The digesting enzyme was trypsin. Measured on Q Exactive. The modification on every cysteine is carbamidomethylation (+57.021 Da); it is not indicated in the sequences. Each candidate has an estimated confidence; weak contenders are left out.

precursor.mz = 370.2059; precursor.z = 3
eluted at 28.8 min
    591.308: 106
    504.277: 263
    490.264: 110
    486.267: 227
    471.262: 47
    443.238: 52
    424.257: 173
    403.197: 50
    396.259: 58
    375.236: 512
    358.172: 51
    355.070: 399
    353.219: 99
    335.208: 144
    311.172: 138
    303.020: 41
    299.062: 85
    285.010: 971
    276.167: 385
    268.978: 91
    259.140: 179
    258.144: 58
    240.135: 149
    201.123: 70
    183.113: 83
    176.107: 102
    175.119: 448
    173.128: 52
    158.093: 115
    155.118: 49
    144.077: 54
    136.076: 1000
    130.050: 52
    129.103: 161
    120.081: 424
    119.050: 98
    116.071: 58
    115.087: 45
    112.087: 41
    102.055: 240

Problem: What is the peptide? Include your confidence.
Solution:
1) EKLAYEVTR (prob. 0.99)

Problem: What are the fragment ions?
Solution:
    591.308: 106 [n/a]
    504.277: 263 [y4]
    490.264: 110 [n/a]
    486.267: 227 [y4-H2O]
    471.262: 47 [n/a]
    443.238: 52 [n/a]
    424.257: 173 [b4-H2O]
    403.197: 50 [n/a]
    396.259: 58 [n/a]
    375.236: 512 [y3]
    358.172: 51 [n/a]
    355.070: 399 [n/a]
    353.219: 99 [b3-H2O]
    335.208: 144 [n/a]
    311.172: 138 [n/a]
    303.020: 41 [n/a]
    299.062: 85 [n/a]
    285.010: 971 [n/a]
    276.167: 385 [y2]
    268.978: 91 [n/a]
    259.140: 179 [y2-NH3]
    258.144: 58 [b2]
    240.135: 149 [b2-H2O]
    201.123: 70 [int VT]
    183.113: 83 [int VT-H2O]
    176.107: 102 [n/a]
    175.119: 448 [y1]
    173.128: 52 [int VT-CO]
    158.093: 115 [y1-NH3]
    155.118: 49 [n/a]
    144.077: 54 [n/a]
    136.076: 1000 [Imm-Y]
    130.050: 52 [n/a]
    129.103: 161 [n/a]
    120.081: 424 [n/a]
    119.050: 98 [n/a]
    116.071: 58 [n/a]
    115.087: 45 [n/a]
    112.087: 41 [Imm-R-NH3]
    102.055: 240 [a1]

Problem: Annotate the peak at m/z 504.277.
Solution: m/z: 504.277 | Ion: y4 | Description: the last 4 residues (EVTR), charge 1+

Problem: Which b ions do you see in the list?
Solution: b2.

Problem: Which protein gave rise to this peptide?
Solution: Tyrosine--tRNA ligase (tyrS, A0A0B7H1I0, Treponema phagedenis), residues 289 to 297.

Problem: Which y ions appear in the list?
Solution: y1, y2, y3 and y4.